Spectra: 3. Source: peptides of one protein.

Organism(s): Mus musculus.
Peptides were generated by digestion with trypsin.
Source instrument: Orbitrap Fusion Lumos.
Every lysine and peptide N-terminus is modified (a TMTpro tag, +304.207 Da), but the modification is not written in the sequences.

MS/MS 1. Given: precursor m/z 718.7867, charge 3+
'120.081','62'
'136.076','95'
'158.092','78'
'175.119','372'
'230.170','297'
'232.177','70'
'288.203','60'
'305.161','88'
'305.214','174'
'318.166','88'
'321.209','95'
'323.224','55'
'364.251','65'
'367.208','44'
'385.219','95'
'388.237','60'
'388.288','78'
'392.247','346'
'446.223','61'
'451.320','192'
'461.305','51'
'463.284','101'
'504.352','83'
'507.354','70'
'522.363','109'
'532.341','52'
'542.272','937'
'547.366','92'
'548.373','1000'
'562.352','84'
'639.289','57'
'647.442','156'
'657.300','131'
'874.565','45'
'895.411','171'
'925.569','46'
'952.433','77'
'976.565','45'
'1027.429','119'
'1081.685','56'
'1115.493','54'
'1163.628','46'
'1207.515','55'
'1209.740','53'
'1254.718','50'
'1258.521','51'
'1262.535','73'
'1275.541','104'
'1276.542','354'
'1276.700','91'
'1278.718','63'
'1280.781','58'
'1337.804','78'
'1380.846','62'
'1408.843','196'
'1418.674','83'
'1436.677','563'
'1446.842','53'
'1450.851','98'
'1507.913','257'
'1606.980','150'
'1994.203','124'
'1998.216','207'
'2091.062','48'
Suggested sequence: SAVSKAGAGAVVPK, probability 0.99
Peak identities: {"cleaved tag": 305.214, "a_1": 364.251, "b_1": 392.247, "y_1": 451.320, "b_2": 463.284, "b_5-18^2": 532.341, "y_2": 548.373, "b_3": 562.352, "y_3": 647.442, "y_6": 874.565, "b_5": 1081.685, "b_7": 1209.740, "b_8": 1280.781, "b_9": 1337.804, "a_10": 1380.846, "b_10": 1408.843, "b_11": 1507.913, "b_12": 1606.980}

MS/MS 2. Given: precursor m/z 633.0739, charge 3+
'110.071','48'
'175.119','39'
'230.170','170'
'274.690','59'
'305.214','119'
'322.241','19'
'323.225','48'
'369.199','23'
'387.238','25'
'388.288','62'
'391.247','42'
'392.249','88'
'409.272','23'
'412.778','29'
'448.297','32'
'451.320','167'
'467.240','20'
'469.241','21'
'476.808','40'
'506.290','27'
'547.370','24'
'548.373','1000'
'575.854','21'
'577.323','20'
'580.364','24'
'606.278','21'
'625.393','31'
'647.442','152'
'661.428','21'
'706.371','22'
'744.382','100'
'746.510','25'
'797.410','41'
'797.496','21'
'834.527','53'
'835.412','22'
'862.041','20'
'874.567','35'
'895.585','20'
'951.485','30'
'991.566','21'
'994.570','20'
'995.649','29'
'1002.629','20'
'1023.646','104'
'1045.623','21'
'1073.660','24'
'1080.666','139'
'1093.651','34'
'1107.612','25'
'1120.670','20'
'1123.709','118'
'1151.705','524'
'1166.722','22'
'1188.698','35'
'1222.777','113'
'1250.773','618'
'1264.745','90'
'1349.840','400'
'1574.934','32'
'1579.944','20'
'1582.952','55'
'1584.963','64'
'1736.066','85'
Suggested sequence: SKAGAGAVVPK, probability 0.99
Peak identities: {"y_2^2": 274.690, "cleaved tag": 305.214, "b_1": 392.249, "b_2^2": 412.778, "b_3^2": 448.297, "y_1": 451.320, "b_4^2": 476.808, "y_2": 548.373, "y_3": 647.442, "y_4": 746.510, "y_6": 874.567, "b_3": 895.585, "a_5": 995.649, "y_8": 1002.629, "b_5": 1023.646, "y_9": 1073.660, "b_6": 1080.666, "a_7": 1123.709, "b_7": 1151.705, "a_8": 1222.777, "b_8": 1250.773, "b_9": 1349.840}

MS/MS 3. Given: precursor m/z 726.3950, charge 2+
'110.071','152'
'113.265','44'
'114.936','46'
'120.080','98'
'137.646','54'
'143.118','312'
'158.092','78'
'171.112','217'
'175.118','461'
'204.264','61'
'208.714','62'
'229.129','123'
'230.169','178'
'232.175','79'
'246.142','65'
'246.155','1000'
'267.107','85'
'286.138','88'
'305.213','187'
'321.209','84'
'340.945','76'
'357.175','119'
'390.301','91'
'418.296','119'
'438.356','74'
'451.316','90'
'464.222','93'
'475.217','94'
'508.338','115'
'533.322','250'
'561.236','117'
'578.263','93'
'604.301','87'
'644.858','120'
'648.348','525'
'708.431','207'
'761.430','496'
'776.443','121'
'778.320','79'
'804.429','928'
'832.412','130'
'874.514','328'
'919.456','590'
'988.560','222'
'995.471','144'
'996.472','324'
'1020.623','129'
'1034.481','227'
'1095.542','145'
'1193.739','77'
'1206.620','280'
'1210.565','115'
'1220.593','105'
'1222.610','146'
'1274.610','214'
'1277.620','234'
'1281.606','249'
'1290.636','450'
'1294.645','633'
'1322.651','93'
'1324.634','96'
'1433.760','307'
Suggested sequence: LDDLINW[+31.9898]AR, probability 0.90
Peak identities: {"y_1-17": 158.092, "y_1": 175.118, "y_2-17": 229.129, "y_2": 246.155, "cleaved tag": 305.213, "a_1": 390.301, "b_1": 418.296, "y_3": 464.222, "b_2": 533.322, "y_4-17": 561.236, "y_4": 578.263, "b_3": 648.348, "b_4": 761.430, "y_6": 804.429, "b_5": 874.514, "y_7": 919.456, "b_6": 988.560, "y_8": 1034.481, "b_7": 1206.620}

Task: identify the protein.
NADH dehydrogenase [ubiquinone] iron-sulfur protein 7, mitochondrial (Ndufs7, Q9DC70).

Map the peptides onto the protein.
SAVSKAGAGAVVPK (49-62), SKAGAGAVVPK (52-62), LDDLINWAR (78-86).

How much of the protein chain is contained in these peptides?
A total of 23 of 224 residues (10%).